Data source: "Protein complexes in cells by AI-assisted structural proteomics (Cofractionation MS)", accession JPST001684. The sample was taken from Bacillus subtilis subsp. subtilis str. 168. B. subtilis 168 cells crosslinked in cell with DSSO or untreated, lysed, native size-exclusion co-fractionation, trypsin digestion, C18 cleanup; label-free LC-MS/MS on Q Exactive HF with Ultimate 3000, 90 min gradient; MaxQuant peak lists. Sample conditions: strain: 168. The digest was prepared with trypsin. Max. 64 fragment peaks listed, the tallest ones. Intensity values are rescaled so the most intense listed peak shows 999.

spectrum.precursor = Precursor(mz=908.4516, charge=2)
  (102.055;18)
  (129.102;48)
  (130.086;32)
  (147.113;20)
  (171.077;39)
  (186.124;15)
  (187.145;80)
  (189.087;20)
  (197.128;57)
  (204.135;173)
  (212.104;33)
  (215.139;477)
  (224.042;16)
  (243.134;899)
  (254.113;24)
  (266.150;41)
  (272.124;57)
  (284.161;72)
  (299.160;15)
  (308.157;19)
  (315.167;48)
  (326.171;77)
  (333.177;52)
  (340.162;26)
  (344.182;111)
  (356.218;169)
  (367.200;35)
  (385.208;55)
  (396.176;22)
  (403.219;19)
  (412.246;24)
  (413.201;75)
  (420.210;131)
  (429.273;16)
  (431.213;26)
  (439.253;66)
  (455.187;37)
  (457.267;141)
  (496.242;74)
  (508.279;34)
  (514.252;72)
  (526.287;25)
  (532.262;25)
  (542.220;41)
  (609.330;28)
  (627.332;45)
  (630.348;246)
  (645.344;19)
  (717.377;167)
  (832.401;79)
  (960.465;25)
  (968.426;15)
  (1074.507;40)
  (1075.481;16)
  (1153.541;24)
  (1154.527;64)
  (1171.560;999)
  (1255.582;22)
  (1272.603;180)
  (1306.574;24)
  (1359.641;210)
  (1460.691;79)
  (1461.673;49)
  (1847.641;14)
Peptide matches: {"LEITSTPNQDSPLSEGK": 0.99}
Calculated mass: 1814.8898 Da
Matched intensity: 86%
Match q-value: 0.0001
Species: Bacillus subtilis
Measured neutral mass: 1814.889 Da
Fragment matches:
Imm-E 102.055
y1-H2O 129.102
y1-NH3 130.086
y1 147.113
int TS-H2O 171.077
y2-H2O 186.124
int TS 189.087
y2 204.135
int PN 212.104
a2 215.139
b2 243.134
y3-H2O 315.167
int EIT-H2O 326.171
y3 333.177
int PNQ 340.162
int EIT 344.182
b3 356.218
int SPLS 385.208
int ITST 403.219
int DSPL 413.201
y4 420.210
a4 429.273
int EITS 431.213
b4-H2O 439.253
int PNQD 455.187
b4 457.267
b5-H2O 526.287
int PNQDS 542.220
b6-H2O 627.332
y6 630.348
b6 645.344
y7 717.377
y8 832.401
y9 960.465
y10 1074.507
y11-H2O 1153.541
y11-NH3 1154.527
y11 1171.560
y12-NH3 1255.582
y12 1272.603
y13 1359.641
y14 1460.691